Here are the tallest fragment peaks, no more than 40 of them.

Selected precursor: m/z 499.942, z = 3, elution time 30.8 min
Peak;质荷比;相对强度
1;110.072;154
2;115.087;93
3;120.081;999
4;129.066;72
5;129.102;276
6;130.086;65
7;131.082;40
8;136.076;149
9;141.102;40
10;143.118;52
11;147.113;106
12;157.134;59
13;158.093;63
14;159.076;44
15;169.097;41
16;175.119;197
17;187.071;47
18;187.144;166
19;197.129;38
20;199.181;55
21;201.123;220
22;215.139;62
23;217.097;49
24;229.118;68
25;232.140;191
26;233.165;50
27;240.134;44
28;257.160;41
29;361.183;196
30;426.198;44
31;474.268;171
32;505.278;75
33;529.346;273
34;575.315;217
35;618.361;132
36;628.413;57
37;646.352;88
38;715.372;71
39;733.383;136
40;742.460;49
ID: KQTFLFSATLEGR
Probability correct: 99%
Modifications: none | Theoretical neutral mass: 1496.7987 Da | Share of listed intensity explained: 60% | Cleavages seen: 10 of 12 | Source protein: ATP-dependent RNA helicase SrmB (srmB, B6EMW4) | Residues: 181-193 | Taxon: Aliivibrio salmonicida | Measured neutral mass: 1496.804 Da
Annotated peaks: b2-H2O 2+ (120.081); internal-SA-CO (131.082); y1-NH3 (158.093); internal-SA (159.076); y1 (175.119); internal-EG (187.071); internal-TL-CO (187.144); internal-TL-H2O (197.129); internal-TL (215.139); y2 (232.140); b2-NH3 (240.134); b2 (257.160); y3 (361.183); y4 (474.268); b4 (505.278); y5 (575.315); b5 (618.361); y6 (646.352); y7-H2O (715.372); y7 (733.383)

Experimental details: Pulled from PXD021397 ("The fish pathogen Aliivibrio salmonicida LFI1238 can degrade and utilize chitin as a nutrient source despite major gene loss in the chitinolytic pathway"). Sampled organism(s): Aliivibrio salmonicida LFI1238. The sample: strain: LFI1238; medium: minimal medium with 1% beta-chitin as sole carbon source; time: mid-exponential phase. Digestion was done with trypsin. Instrument: Q Exactive, HCD.